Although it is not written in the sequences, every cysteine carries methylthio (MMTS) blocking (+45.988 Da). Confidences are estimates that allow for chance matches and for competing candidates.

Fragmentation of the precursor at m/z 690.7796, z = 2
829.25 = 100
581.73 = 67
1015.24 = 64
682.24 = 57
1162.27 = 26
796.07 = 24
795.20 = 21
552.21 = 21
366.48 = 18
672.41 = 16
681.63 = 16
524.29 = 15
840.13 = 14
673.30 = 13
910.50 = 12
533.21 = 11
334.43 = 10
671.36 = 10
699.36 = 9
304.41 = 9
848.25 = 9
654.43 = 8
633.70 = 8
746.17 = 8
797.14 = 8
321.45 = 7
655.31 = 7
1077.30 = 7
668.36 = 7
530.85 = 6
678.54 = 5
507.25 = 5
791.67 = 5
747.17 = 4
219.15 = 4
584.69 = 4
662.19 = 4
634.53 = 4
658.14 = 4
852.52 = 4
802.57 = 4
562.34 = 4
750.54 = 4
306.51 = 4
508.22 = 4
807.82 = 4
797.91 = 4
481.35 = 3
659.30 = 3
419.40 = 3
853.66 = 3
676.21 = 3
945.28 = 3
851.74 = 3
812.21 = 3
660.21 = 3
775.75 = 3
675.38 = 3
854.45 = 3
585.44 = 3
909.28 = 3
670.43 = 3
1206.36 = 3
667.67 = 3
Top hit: AFFWFCNDER
Match confidence: 0.99
Modified residues: only the fixed ones
Elemental formula: C64H81N15O16S2
Calculated mass: 1379.5427 Da
Precursor mass error: +1.4 ppm
Bonds covered: 7 of 9
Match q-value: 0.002
Protein match: HMG box domain-containing protein (BEMITA_LOCUS14075, A0A9P0ALQ2)
Species: Bemisia tabaci
Observed mass: 1379.545 Da
Order taken from the database: A1-F2, N7-D8
Marked peaks:
- 219.15: b2
- 304.41: y2
- 524.29: a4
- 533.21: y4
- 552.21: b4
- 581.73: y8^2+
- 671.36: a5
- 681.63: precursor-18^2+
- 682.24: y5
- 699.36: b5
- 812.21: y6-17
- 829.25: y6
- 848.25: b6
- 945.28: b7-17
- 1015.24: y7
- 1077.30: b8
- 1162.27: y8
- 1206.36: b9

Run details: The sample was prepared from Bemisia tabaci. Conditions of this sample: material: whole adult insects; medium: cotton seedlings. For digestion, trypsin was used. Recorded on LTQ Orbitrap Velos. Fragment masses are of low resolution, good to about 0.5 m/z.